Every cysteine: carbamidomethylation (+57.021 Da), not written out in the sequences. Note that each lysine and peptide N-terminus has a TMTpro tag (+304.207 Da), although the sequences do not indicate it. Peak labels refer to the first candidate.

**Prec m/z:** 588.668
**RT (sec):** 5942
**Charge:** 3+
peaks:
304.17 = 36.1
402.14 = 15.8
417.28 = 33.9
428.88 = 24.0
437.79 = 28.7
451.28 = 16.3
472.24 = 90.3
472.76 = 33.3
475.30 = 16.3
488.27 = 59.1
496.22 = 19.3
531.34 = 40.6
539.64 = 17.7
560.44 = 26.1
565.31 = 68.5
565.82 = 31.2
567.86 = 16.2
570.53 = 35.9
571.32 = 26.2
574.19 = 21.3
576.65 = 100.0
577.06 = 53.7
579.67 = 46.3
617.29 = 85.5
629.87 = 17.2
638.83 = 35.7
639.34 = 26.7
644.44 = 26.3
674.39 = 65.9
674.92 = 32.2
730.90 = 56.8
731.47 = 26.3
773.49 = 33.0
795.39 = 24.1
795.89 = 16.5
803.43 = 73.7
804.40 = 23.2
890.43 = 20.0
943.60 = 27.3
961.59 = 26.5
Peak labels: 304.17 = y2, 417.28 = y3, 488.27 = y4, 617.29 = y5, 803.43 = y6, 402.14 = y6²⁺, 890.43 = y7, 496.22 = y8²⁺, 531.34 = b2, 644.44 = b3, 773.49 = b4, 961.59 = b6, 574.19 = b7²⁺, 638.83 = b8²⁺, 730.90 = b10²⁺, 795.39 = b11²⁺, 943.60 = b6-H2O, 472.24 = b6-H2O²⁺, 565.31 = b7-H2O²⁺, 629.87 = b8-H2O²⁺, 804.40 = y6 iso1
Top candidate: LLLETSWEALER, probability 50%; else LLLETSWEAIER, probability 50%
The I/L forms fit the peaks equally well.
Observed mass: 1762.982 Da

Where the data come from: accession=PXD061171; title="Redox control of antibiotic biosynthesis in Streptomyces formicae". organism=Streptomyces formicae. Cleaved with trypsin. Acquisition details: instrument Orbitrap Eclipse, fragmentation CID. Fragment m/z values are accurate only to about 0.5.